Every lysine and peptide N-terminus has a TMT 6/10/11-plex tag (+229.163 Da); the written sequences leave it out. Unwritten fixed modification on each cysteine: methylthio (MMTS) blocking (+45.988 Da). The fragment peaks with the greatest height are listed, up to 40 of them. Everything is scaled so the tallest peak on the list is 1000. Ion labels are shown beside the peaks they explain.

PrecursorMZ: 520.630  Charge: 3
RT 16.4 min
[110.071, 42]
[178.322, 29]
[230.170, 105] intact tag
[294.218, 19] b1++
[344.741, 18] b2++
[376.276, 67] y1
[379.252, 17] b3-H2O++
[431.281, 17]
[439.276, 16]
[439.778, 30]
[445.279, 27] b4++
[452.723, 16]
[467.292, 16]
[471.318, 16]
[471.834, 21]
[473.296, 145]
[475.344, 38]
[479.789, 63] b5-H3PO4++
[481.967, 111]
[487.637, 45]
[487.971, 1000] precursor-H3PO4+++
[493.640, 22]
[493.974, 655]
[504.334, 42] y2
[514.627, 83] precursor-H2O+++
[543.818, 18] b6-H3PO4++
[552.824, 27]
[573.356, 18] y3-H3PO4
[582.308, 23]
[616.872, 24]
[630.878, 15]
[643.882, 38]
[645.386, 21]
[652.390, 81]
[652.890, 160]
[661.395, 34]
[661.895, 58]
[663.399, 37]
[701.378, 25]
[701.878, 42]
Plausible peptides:
* KTSNS[Phospho]QK (more likely than not, 75%)
* KTS[Phospho]NSQK (less likely, 20%)
Source protein: non-specific serine/threonine protein kinase (Pak1, G5E884)
Position in protein: 135-141
Taxon: Mus musculus

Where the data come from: This one is from Mus musculus. Sample conditions: strain: C57BL/6J; material: quadriceps muscle; extract: TiO2 phosphopeptide enrichment (acetyl-lysine flow-through); sex: female; mixed groups: young, aged, aged + Corylin, pooled reference. Proteins were cut into peptides with trypsin. The experiment used Orbitrap Fusion Lumos as its mass spectrometer.